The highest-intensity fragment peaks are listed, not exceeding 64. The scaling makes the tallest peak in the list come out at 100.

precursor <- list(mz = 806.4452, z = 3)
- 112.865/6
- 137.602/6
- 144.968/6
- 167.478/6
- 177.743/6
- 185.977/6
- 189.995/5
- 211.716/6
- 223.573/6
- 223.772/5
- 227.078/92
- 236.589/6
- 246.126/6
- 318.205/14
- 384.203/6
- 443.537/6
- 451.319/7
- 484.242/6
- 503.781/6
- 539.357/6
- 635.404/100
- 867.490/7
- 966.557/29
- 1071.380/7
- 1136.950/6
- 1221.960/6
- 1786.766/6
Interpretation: (tmtpro)-FSTLGGVC(cam)LNVGC(cam)IPSK(tmtpro)
Chance of being right: 0.90
Could also be: nothing close
Monoisotopic mass: 2416.3104 Da
Mass error: +1.4 ppm
Matched intensity: 42%
Neutral mass: 2416.314 Da
Identified fragments:
mz,ion
318.205,y3(2+)
451.319,y1
635.404,y3
867.490,b6
966.557,b7

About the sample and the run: The sample was digested using trypsin. Mass spectrometer used: Orbitrap Exploris 480. Where isotope peaks gave a fragment's charge, it was converted to its singly charged m/z.